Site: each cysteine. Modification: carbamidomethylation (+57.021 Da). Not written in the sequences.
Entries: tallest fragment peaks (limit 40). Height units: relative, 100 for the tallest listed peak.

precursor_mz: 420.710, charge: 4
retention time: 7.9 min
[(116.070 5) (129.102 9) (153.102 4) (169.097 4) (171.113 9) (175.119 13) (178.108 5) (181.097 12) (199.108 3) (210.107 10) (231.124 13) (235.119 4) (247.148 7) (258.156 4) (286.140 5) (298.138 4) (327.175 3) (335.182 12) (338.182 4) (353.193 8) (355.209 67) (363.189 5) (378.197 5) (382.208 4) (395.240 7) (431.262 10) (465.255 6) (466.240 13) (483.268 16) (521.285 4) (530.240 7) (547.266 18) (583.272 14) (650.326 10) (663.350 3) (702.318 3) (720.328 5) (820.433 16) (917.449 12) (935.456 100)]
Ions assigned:
* 935.456 = b9
* 355.209 = y3-CH4SO
* 547.266 = y4
* 820.433 = b8
* 483.268 = y4-CH4SO
* 583.272 = int PAELGD
* 175.119 = y1
* 335.182 = b3-H2O
* 917.449 = b9-H2O
* 210.107 = y3 2+
* 650.326 = b6
* 171.113 = int LG
* 353.193 = b3
* 530.240 = y4-NH3
* 286.140 = int LGD
* 178.108 = y3-CH4SO 2+
* 298.138 = int PAE
* 169.097 = int PA
* 382.208 = b7 2+
* 258.156 = y2-CH4SO
* 235.119 = int HP
* 521.285 = b5
* 199.108 = b2-NH3
Possible peptides:
#1 SKHPAELGDPTQPM(ox)R 99%
Calculated monoisotopic mass: 1678.8097 Da
Explained intensity: 75%
Bond coverage: 9 of 14
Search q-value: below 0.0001
Protein's organism: Sordaria macrospora

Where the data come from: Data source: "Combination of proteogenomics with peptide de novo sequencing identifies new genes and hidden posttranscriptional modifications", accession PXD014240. Organism: Sordaria macrospora. Conditions of this sample: strain: R19027 (wild type); genotype: wild type; genome: PRJNA391581; material: mycelium; time: 7 days; medium: BMM liquid medium; method: trypsin digestion, pH 8. Proteolytic enzyme: trypsin.